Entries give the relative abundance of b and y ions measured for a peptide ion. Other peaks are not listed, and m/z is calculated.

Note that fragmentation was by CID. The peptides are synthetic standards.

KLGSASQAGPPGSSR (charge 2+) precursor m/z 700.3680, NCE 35
242.186	32	b2
262.151	22	y2
299.208	27	b3
329.169	14	y7^2
349.183	22	y3
372.206	3	b8^2
386.240	20	b4
406.204	58	y4
428.717	4	y9^2
449.243	10	b10^2
457.277	79	b5
472.233	6	y10^2
503.257	150	y5
526.280	43	b12^2
544.309	67	b6
551.268	6	y12^2
579.779	22	y13^2
600.310	674	y6
613.312	8	b14^2
636.321	165	y14^2
657.331	999	y7
672.367	146	b7
728.369	646	y8
743.405	243	b8
800.426	243	b9
856.427	224	y9
897.479	52	b10
943.459	537	y10
994.532	22	b11
1014.496	206	y11
1051.553	20	b12
1101.528	118	y12
1138.585	24	b13
1158.550	644	y13
1225.617	34	b14
1271.634	225	y14

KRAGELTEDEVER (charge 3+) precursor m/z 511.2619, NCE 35
175.119	85	y1
202.119	3	y3^2
207.135	3	b4^2
266.640	3	y4^2
271.656	29	b5^2
285.203	29	b2
304.162	195	y2
324.153	19	y5^2
328.198	147	b6^2
356.240	116	b3
378.722	263	b7^2
388.675	34	y6^2
403.230	332	y3
413.262	17	b4
439.199	141	y7^2
443.243	407	b8^2
495.741	32	y8^2
500.757	224	b9^2
532.273	311	y4
542.305	166	b5
560.262	5	y9^2
565.278	120	b10^2
614.812	103	b11^2
624.291	8	y11^2
647.299	999	y5
655.389	302	b6
679.333	159	b12^2
702.342	64	y12^2
756.436	75	b7
776.342	572	y6
877.390	177	y7
885.479	33	b8
990.474	16	y8
1000.506	9	b9
1129.548	3	b10

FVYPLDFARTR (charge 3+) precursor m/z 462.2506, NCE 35
175.119	1	y1
247.144	95	b2
252.156	1	y4^2
276.167	1	y2
325.690	14	y5^2
383.204	2	y6^2
410.207	25	b3
432.268	1	y3
439.746	7	y7^2
488.272	134	y8^2
503.305	1	y4
507.260	1	b4
569.804	999	y9^2
619.338	32	y10^2
620.344	3	b5
650.373	2	y5
735.371	2	b6
765.400	1	y6
882.440	1	b7

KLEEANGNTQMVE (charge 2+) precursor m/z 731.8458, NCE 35
242.186	13	b2
247.129	71	y2
343.179	4	b6^2
371.229	50	b3
378.169	40	y3
479.235	8	b9^2
500.271	60	b4
506.228	21	y4
543.265	46	b10^2
571.309	111	b5
607.276	33	y5
608.785	285	b11^2
658.319	999	b12^2
685.352	59	b6
721.319	8	y6
742.373	21	b7
778.340	34	y7
856.416	40	b8
892.383	45	y8
957.464	56	b9
963.420	25	y9
1085.522	126	b10
1092.463	29	y10
1216.563	192	b11
1221.505	13	y11
1315.631	30	b12
1334.589	45	y12

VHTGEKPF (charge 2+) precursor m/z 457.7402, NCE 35
166.086	61	y1
198.106	1	b4^2
237.135	658	b2
263.139	171	y2
289.153	2	y5^2
326.674	1	b6^2
338.182	120	b3
339.676	2	y6^2
375.201	75	b7^2
391.234	41	y3
395.204	9	b4
408.206	394	y7^2
520.277	11	y4
524.246	43	b5
577.298	203	y5
652.341	94	b6
678.346	999	y6
749.394	3	b7
815.405	5	y7

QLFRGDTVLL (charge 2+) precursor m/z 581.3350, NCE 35
242.150	25	b2
245.186	203	y2
301.674	1	b5^2
344.254	14	y3
359.188	3	b6^2
387.229	1	y7^2
389.218	13	b3
409.711	14	b7^2
445.302	39	y4
459.246	354	b8^2
460.764	6	y8^2
515.788	999	b9^2
517.306	24	y9^2
545.319	22	b4
602.341	3	b5
717.368	16	b6
773.452	11	y7
818.416	27	b7
917.484	414	b8
920.520	37	y8
1030.568	44	b9
1033.604	7	y9

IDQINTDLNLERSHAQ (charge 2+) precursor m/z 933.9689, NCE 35
355.172	49	y3
357.177	139	b3
442.204	104	y4
470.261	64	b4
534.283	29	y9^2
584.304	51	b5
598.306	311	y5
642.321	23	y11^2
685.352	30	b6
699.342	150	y12^2
713.370	25	b12^2
727.348	258	y6
755.884	186	y13^2
756.886	21	b13^2
800.378	166	b7
819.913	826	y14^2
825.416	664	b14^2
840.432	251	y7
860.934	999	b15^2
877.427	139	y15^2
913.463	61	b8
954.475	370	y8
1027.505	41	b9
1067.559	684	y9
1140.589	75	b10
1182.586	295	y10
1269.632	49	b11
1283.634	274	y11
1397.677	432	y12
1425.733	191	b12
1510.761	59	y13
1512.765	160	b13
1638.819	3	y14
1649.824	41	b14
1720.861	13	b15
1753.846	1	y15

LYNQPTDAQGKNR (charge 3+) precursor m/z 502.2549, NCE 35
175.119	1	y1
209.132	5	y3^2
237.643	1	y4^2
277.155	148	b2
289.162	4	y2
301.672	4	y5^2
337.191	61	y6^2
391.198	40	b3
394.704	7	y7^2
417.257	2	y3
445.228	9	y8^2
474.278	12	y4
493.754	659	y9^2
519.256	80	b4
557.784	117	y10^2
602.337	3	y5
614.805	999	y11^2
665.823	2	b12^2
673.374	10	y6
696.337	214	y12^2
717.357	1	b6
788.401	3	y7
832.384	13	b7
889.449	1	y8
903.421	1	b8
986.501	12	y9
1031.479	1	b9
1114.560	1	y10
1228.603	1	y11